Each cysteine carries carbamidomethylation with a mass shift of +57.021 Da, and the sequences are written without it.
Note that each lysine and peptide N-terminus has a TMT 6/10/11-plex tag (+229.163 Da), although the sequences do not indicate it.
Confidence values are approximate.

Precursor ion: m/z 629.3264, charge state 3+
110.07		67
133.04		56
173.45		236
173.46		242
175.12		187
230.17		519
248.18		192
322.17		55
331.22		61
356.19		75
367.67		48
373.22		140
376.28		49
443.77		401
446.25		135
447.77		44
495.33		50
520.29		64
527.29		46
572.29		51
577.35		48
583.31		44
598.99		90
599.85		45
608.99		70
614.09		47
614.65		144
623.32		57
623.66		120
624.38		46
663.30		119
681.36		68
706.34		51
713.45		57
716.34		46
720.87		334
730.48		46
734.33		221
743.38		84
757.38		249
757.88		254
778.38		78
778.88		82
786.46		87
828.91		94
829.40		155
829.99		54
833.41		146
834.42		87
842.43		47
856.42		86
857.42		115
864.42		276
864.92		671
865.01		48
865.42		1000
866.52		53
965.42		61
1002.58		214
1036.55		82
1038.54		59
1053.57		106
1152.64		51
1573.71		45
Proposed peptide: TDGCAVCYKPTR, probability 99%
Formula: C74[13C]8H134N20[15N]2O24S2
Monoisotopic mass: 1884.9592 Da
Error: -1.0 ppm
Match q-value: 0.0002
Protein: Protein angel homolog 1 (ANGEL1, Q9UNK9)
Protein positions: 329-340
Species: Homo sapiens
Neutral mass: 1884.957 Da
Stretches of unproven order: G3-C4, C7-Y8, P10-T11
Peaks accounted for: 133.04 = imm C(cam), 175.12 = y1+, 230.17 = intact tag, 331.22 = b1+, 356.19 = y3-NH3+, 373.22 = y3+, 446.25 = b2+, 527.29 = y6++, 623.32 = prec-H2O+++, 623.66 = prec-NH3+++, 663.30 = b4+, 681.36 = int. CYK, 706.34 = a5+, 713.45 = y4-NH3+, 720.87 = y10++, 730.48 = y4+, 734.33 = b5+, 757.38 = b9++, 757.88 = b9++ isotope, 778.38 = y11++, 778.88 = y11++ isotope, 833.41 = b6+, 856.42 = b11++, 1036.55 = y6-NH3+, 1053.57 = y6+, 1152.64 = y7+

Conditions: The biological source of the sample is Homo sapiens. The sample: material: sperm from semen; clinical group: normal. The proteins underwent trypsin digestion. Data were collected with HCD fragmentation on Orbitrap Fusion.